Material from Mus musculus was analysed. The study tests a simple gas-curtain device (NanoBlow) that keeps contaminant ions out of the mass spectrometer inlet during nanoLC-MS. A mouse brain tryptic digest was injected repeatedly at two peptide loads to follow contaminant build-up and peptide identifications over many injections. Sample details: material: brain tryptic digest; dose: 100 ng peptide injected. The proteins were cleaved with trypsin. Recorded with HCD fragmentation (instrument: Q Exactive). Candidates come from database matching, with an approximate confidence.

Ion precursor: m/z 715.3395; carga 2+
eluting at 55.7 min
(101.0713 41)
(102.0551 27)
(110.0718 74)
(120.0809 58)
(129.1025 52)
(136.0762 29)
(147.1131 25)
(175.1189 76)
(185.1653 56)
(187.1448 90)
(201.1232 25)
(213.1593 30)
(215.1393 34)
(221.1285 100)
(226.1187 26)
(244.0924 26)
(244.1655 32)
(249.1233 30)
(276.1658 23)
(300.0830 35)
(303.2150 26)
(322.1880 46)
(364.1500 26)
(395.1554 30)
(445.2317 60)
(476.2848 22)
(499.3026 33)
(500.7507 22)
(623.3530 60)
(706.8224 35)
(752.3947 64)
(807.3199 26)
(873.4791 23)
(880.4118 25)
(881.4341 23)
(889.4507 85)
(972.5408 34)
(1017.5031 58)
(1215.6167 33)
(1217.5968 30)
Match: DN(-nh3)SIQHEFSLTR
Assignment confidence: likely
Measured neutral mass: 1428.664 Da
Ion assignments: immonium Q = 101.0713, immonium E = 102.0551, immonium H = 110.0718, immonium F = 120.0809, y1 = 175.1189, LT-CO internal = 187.1448, SI internal = 201.1232, LT internal = 215.1393, y2 = 276.1658, b3 = 300.0830, EFS internal = 364.1500, b4-H2O = 395.1554, y7 2+ = 445.2317, y4 = 476.2848, y8-NH3 2+ = 500.7507, y5 = 623.3530, precursor-NH3 2+ = 706.8224, y6 = 752.3947, b7 = 807.3199, y7 = 889.4507, y8 = 1017.5031